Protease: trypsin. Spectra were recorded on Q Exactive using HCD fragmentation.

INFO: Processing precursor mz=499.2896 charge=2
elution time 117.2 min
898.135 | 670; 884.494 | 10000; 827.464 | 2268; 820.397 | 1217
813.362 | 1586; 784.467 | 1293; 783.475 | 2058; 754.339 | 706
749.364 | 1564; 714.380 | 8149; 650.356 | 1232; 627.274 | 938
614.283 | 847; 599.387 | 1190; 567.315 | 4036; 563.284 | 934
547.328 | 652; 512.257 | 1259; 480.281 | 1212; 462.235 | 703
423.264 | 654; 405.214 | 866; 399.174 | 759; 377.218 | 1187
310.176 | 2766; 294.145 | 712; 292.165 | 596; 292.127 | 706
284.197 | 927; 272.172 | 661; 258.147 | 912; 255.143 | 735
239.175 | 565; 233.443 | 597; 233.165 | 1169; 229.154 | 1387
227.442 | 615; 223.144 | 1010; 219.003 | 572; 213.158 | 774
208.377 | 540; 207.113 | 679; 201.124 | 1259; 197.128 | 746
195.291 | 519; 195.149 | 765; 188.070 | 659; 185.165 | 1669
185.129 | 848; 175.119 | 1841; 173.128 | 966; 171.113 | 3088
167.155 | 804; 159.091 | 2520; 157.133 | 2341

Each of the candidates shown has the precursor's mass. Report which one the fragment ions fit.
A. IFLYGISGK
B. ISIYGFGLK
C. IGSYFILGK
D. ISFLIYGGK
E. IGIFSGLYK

E

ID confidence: 0.99
Ion assignments: 310.18 (y2), 423.26 (y3), 480.28 (y4), 567.32 (y5), 714.38 (y6), 827.46 (y7), 884.49 (y8), 171.11 (b2), 284.20 (b3), 292.17 (y2-H2O), 258.15 (int. SGL), 292.13 (int. FSG), 405.21 (int. GIFS)